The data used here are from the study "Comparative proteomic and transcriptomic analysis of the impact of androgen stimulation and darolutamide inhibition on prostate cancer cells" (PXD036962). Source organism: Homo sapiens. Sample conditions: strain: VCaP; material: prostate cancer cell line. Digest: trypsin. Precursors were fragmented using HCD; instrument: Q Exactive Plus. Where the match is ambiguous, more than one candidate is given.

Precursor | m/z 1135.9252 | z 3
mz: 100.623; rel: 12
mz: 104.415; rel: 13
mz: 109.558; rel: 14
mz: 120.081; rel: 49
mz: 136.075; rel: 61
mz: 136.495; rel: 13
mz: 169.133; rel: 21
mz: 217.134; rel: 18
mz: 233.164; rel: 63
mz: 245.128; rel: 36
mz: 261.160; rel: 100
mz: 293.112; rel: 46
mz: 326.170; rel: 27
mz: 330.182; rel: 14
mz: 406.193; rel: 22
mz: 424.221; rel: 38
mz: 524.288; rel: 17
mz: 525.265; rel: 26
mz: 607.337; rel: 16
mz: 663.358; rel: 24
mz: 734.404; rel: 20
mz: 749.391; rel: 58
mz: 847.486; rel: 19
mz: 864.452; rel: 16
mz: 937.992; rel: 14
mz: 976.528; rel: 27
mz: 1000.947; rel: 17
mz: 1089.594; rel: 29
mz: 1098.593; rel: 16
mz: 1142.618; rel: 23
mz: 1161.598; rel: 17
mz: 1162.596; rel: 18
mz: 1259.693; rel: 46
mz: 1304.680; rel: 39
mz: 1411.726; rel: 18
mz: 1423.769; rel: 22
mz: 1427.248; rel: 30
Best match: FLYEPFPVESSLLGVLSDHLN[Deamidated]AEIAGGTITSK
Confidence in the match: 55%
Competing matches: FLYEPFPVESSLLGVLSDHLNAEIAGGTITSK at M+1 (prob. 25%)
A deamidated peptide is hard to tell from a heavier isotope of the unmodified one.
Neutral mass: 3404.754 Da
Marked peaks for the first candidate: 663.358 y7, 734.404 y8, 847.486 y9, 976.528 y10, 524.288 y11++, 1162.596 y12, 864.452 y17++, 1142.618 y23++, 1427.248 y28++, 261.160 b2, 424.221 b3, 233.164 a2, 217.134 int. PF-CO, 245.128 int. PF, 293.112 int. YE, 326.170 int. PVE, 120.081 imm. F, 136.075 imm. Y